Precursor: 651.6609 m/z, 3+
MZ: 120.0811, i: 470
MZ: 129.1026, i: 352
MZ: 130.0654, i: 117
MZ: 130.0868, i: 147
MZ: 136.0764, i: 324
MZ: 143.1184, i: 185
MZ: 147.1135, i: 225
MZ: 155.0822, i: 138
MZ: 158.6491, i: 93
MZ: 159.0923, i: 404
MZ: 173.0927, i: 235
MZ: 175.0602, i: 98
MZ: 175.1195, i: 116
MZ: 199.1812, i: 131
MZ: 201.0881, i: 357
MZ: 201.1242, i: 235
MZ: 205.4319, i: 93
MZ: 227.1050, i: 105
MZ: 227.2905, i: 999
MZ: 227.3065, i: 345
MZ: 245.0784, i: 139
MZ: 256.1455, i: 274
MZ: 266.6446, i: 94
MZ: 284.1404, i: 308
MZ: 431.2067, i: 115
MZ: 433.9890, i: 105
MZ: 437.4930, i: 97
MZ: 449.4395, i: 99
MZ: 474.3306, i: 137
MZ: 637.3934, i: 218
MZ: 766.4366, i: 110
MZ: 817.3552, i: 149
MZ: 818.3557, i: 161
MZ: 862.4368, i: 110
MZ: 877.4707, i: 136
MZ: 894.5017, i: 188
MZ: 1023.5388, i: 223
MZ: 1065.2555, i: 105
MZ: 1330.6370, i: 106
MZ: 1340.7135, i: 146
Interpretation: AEEPWFGIEQEYTLLK (confidence 99%)
Modified residues: none
Monoisotopic mass: 1951.9567 Da
Precursor mass error: +2.1 ppm
Share of listed intensity explained: 56%
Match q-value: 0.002
Fragment annotation: 120.0811 F immonium, 129.1026 y(1)-18, 130.0868 y(1)-17, 136.0764 Y immonium, 147.1135 y(1), 159.0923 W immonium, 173.0927 a(2), 201.0881 b(2), 227.1050 int. EP, 256.1455 int. PW-28, 284.1404 int. PW, 431.2067 int. PWF, 474.3306 y(4), 637.3934 y(5), 766.4366 y(6), 817.3552 b(7), 877.4707 y(7)-17, 894.5017 y(7), 1023.5388 y(8), 1340.7135 y(11)

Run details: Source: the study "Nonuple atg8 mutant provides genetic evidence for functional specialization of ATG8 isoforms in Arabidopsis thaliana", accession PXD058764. Sampled organism(s): Arabidopsis thaliana. Sample details: strain: Col-0; material: seedlings, 7-day-old; extract: streptavidin pull-down of biotinylated proteins, on-bead trypsin digest. Protease for the digest: trypsin. The instrument in this experiment was Orbitrap Exploris 480; ions were fragmented by HCD.